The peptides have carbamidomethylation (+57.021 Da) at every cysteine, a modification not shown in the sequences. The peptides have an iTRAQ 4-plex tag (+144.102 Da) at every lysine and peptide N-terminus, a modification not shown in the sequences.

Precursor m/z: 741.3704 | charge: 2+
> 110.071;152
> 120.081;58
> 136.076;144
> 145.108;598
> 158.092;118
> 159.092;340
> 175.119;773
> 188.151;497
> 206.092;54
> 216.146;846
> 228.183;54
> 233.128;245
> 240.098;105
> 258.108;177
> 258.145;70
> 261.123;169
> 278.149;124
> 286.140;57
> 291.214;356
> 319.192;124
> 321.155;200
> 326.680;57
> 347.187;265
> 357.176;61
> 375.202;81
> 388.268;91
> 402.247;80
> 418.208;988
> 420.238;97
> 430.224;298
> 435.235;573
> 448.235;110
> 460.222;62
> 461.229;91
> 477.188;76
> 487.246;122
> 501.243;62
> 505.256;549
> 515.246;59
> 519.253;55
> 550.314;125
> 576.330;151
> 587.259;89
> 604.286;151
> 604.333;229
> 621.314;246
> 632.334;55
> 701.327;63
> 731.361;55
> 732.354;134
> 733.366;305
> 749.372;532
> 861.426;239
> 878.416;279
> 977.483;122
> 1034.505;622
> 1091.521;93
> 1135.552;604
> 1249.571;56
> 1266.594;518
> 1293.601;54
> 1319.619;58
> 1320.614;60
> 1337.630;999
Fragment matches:
175.119: y1
435.235: y3
621.314: y4
749.372: y5
878.416: y6
977.483: y7
1034.505: y8
1135.552: y9
1266.594: y10
216.146: b1
347.187: b2
448.235: b3
505.256: b4
733.366: b6
861.426: b7
158.092: y1-NH3
321.155: y2-NH3
418.208: y3-NH3
604.286: y4-NH3
1249.571: y10-NH3
430.224: b3-H2O
487.246: b4-H2O
188.151: a1
319.192: a2
420.238: a3
233.128: int PY-CO
240.098: int EQ-H2O
258.108: int EQ
258.145: int TGV
261.123: int PY
286.140: int GVE
357.176: int VEQ
136.076: immonium Y
159.092: immonium W
145.108: intact tag
Leading candidate: AMTGVEQWPYR (very strong, 99%)
Mods: only the fixed ones
Calculated mass: 1480.7255 Da
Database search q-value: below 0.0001
From protein: T-complex protein 1 subunit gamma (Cct3, P80318)
Residues: 428-438
Neutral mass: 1480.726 Da

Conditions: Species of origin: Mus musculus. Sample details: material: sperm; itraq mix: Cmtm4 knockout and wild type. Protein digestion was performed with trypsin. MS used: Q Exactive.